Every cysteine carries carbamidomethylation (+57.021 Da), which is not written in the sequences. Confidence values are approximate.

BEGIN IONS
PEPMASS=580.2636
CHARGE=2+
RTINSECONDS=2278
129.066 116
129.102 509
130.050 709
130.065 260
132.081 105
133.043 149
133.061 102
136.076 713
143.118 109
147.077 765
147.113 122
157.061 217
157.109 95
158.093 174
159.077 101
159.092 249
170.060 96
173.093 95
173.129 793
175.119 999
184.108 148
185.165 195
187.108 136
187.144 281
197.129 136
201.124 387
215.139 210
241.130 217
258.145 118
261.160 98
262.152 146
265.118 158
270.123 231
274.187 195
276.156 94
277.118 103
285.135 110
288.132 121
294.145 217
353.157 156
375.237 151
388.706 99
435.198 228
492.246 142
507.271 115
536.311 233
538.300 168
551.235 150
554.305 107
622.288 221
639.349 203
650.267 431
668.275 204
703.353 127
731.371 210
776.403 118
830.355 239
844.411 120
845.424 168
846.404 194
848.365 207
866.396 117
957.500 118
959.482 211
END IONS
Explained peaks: 147.077: y1 +Q, 294.145: y2 +F, 492.246: y4 +PT, 844.411: y8, 668.275: b6, 866.396: b8 +PT, 129.066: y1-H2O, 130.050: y1-NH3, 277.118: y2-NH3, 650.267: b6-H2O, 848.365: b8-H2O, 288.132: a2, 353.157: int(GSHA), 159.092: immonium W
Sequence: EWGSHAPTFQ 0.50
Neutral mass: 1158.513 Da

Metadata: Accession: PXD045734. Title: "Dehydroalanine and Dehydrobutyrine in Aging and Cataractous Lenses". The sample derives from Homo sapiens. The sample: material: lens fiber cells; extract: urea-insoluble fraction; lens region: inner nucleus. Cleavage enzyme: trypsin. MS/MS on Q Exactive, fragmentation by HCD.